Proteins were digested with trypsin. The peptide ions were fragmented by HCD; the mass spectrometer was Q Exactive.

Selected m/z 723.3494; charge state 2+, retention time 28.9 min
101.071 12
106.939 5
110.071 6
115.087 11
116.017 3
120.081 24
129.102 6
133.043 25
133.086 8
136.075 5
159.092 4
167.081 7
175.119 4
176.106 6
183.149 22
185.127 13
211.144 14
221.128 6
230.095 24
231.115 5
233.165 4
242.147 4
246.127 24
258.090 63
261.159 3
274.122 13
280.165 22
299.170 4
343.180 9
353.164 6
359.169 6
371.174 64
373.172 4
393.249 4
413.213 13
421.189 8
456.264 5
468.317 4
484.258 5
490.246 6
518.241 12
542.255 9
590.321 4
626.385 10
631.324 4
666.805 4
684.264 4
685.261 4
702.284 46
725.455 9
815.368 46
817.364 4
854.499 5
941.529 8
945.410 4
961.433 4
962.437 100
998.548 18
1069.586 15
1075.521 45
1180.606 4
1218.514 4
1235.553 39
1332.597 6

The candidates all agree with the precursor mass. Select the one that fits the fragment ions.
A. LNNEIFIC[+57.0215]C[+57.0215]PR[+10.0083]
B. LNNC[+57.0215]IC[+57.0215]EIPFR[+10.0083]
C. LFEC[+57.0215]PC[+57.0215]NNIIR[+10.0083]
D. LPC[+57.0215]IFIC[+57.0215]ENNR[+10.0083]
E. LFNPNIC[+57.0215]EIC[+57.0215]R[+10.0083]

D = LPC[+57.0215]IFIC[+57.0215]ENNR[+10.0083]. b and y ions matched to peaks: 3 for A, 3 for B, 4 for C, 15 for D and 4 for E.

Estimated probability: 99%
Peak identities: Imm-F (120.08), Imm-C(cam) (133.04), a2 (183.15), y1 (185.13), b2 (211.14), int(PC[+57.0215]-28) (230.10), int(IF-28) (233.17), int(C[+57.0215]I-28) (246.13), int(PC[+57.0215]) (258.09), int(IF) (261.16), int(C[+57.0215]I) (274.12), y2 (299.17), a3 (343.18), b3-18 (353.16), b3 (371.17), y3 (413.21), int(C[+57.0215]IF) (421.19), a4 (456.26), b4 (484.26), int(PC[+57.0215]IF) (518.24), y4 (542.26), b5 (631.32), y10^2+ (666.81), y5-17 (685.26), y5 (702.28), y6 (815.37), y7-17 (945.41), y7 (962.44), y8 (1075.52), y9-17 (1218.51), y9 (1235.55), y10 (1332.60)